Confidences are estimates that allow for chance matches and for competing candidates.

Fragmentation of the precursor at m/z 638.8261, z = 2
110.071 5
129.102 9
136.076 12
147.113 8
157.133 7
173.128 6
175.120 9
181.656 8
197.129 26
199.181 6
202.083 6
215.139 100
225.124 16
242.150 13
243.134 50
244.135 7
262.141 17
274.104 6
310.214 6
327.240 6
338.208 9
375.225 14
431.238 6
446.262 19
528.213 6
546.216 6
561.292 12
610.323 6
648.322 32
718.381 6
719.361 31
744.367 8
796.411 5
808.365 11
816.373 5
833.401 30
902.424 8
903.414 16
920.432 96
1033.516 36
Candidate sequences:
1. VAYFDHLAQGR: moderate, 75%
Observed mass: 1275.638 Da
Explained peaks:
  110.071 imm(H)
  136.076 imm(Y)
  175.120 y1
  431.238 y4
  796.411 y7

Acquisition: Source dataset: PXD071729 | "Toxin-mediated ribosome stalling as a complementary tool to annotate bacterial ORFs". Sample from Mycobacterium tuberculosis H37Rv. Proteolysis was carried out with trypsin. For these measurements the instrument was Orbitrap Eclipse.